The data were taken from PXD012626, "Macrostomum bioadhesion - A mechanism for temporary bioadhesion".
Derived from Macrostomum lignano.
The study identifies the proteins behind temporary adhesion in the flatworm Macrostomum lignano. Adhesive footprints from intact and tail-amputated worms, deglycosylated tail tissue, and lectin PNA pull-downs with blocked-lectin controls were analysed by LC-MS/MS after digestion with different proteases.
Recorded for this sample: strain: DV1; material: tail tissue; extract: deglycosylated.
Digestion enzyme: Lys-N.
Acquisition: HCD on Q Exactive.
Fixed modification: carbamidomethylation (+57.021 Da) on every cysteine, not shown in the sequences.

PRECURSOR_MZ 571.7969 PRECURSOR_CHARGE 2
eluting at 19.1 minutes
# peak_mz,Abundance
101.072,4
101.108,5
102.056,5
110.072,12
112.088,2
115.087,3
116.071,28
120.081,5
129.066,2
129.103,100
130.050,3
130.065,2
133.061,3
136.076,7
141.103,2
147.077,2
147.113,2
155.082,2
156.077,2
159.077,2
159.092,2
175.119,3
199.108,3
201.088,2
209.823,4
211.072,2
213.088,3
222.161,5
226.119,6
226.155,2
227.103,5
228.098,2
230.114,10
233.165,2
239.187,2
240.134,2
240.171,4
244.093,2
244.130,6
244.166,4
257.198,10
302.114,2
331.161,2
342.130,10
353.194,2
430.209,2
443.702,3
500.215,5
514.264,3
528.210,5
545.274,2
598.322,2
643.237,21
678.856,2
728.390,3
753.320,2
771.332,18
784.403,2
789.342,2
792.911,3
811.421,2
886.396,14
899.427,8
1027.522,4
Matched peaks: 116.071 = y1 | 244.166 = y2 | 545.274 = y4 | 789.342 = y6 | 886.396 = y7 | 443.702 = y7++ | 257.198 = b2 | 598.322 = b5 | 784.403 = b6 | 899.427 = b7 | 1027.522 = b8 | 514.264 = b8++ | 226.155 = y2-H2O | 771.332 = y6-H2O | 239.187 = b2-H2O | 240.171 = b2-NH3 | 101.108 = a1 | 342.130 = int PED | 430.209 = int WDK | 528.210 = int PEDW | 643.237 = int PEDWD | 102.056 = Imm-E | 159.092 = Imm-W
Putative IDs: {"KKPEDWDKP": 0.99}
PTMs: none
Formula: C52H79N13O16
Calculated mass: 1141.5768 Da
Backbone bonds with an ion: 6 of 8
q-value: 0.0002
Precursor neutral mass: 1141.579 Da
Order not shown by the fragments: E4-D5